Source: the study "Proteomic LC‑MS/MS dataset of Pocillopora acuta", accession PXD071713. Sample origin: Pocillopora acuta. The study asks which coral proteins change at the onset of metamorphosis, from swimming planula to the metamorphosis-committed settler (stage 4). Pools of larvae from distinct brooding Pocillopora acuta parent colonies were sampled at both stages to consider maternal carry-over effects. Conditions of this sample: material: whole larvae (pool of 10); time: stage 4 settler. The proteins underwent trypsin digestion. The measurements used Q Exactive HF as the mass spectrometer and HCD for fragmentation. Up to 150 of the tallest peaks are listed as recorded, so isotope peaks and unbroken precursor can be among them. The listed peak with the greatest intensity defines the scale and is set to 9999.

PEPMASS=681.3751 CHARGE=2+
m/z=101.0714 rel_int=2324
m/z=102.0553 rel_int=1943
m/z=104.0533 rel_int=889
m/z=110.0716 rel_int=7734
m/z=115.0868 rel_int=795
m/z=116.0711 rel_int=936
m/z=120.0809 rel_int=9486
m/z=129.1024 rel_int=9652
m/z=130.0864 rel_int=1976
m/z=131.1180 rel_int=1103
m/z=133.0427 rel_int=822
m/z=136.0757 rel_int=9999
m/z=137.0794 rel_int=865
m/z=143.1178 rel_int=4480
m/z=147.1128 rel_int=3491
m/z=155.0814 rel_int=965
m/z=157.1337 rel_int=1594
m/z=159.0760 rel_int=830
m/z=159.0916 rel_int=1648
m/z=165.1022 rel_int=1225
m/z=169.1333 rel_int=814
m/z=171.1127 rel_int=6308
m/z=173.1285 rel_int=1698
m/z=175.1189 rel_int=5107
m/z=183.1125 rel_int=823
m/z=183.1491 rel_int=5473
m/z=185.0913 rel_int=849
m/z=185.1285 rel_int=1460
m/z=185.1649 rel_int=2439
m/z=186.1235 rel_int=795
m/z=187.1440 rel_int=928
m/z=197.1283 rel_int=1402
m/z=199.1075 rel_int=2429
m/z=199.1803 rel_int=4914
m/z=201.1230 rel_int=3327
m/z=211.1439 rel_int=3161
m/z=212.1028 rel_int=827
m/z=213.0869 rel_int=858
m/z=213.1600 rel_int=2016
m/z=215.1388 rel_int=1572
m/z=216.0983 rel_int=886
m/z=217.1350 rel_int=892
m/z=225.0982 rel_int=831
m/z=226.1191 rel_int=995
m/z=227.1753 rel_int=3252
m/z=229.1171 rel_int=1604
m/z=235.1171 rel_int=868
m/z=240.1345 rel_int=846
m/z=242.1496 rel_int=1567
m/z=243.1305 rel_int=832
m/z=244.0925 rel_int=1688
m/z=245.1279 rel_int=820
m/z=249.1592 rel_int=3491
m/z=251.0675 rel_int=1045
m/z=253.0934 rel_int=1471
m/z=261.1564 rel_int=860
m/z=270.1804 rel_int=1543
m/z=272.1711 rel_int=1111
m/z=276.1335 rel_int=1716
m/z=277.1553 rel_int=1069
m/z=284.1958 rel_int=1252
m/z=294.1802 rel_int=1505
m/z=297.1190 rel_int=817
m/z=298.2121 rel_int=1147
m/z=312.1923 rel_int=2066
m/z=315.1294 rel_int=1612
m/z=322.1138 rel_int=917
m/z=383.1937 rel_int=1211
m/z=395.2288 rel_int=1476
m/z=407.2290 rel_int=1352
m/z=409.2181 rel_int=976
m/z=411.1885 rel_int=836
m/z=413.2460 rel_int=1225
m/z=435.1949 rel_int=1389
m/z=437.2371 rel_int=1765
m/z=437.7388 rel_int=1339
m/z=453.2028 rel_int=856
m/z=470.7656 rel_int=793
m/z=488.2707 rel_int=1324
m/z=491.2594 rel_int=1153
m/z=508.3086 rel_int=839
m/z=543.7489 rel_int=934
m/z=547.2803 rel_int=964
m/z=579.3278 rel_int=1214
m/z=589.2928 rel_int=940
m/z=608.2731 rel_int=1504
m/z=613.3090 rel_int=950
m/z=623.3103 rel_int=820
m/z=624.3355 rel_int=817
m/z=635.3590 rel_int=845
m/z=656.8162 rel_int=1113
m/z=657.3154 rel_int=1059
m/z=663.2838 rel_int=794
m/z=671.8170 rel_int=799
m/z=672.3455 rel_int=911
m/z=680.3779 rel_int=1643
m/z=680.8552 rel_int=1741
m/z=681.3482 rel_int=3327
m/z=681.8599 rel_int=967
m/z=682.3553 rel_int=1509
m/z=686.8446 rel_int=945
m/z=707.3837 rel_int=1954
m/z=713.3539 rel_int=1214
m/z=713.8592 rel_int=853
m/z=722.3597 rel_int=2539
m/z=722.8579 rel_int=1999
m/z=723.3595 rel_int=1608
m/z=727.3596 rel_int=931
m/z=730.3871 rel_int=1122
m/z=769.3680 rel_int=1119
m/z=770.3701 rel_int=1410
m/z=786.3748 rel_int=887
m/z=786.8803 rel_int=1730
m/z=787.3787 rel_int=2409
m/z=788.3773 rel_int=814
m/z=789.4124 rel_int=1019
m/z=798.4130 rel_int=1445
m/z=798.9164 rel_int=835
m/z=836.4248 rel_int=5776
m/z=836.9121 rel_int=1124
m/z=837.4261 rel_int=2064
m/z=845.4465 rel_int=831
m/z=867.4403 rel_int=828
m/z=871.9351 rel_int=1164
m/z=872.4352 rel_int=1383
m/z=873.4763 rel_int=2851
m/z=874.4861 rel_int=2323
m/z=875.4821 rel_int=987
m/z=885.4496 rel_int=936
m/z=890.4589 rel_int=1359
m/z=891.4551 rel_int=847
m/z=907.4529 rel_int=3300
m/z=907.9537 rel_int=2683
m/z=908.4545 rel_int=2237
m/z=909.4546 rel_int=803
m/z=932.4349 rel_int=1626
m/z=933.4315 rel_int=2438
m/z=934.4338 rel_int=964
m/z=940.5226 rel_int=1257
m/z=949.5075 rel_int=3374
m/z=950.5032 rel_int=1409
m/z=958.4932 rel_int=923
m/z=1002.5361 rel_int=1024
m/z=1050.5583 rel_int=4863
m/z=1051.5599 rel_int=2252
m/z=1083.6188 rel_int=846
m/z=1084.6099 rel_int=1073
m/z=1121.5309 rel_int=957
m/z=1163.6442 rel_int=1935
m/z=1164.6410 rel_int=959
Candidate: TPLTIEQAVYAR [0.99]
Chemical formula: C61H100N16O19
Monoisotopic mass: 1360.7351 Da
Precursor mass error: +0.4 ppm
Intensity explained: 24%
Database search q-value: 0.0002
Measured neutral mass: 1360.736 Da
Identified fragments: 175.1189 (y1); 409.2181 (y3); 579.3278 (y5); 707.3837 (y6); 836.4248 (y7); 949.5075 (y8); 1050.5583 (y9); 1163.6442 (y10); 199.1075 (b2); 312.1923 (b3); 491.2594 (y4-NH3); 294.1802 (b3-H2O); 395.2288 (b4-H2O); 508.3086 (b5-H2O); 171.1127 (a2); 284.1958 (a3); 101.0714 (Q immonium); 102.0553 (E immonium); 136.0757 (Y immonium); 137.0794 (Y immonium iso1); 837.4261 (y7 iso1); 950.5032 (y8 iso1); 1051.5599 (y9 iso1); 1164.6410 (y10 iso1)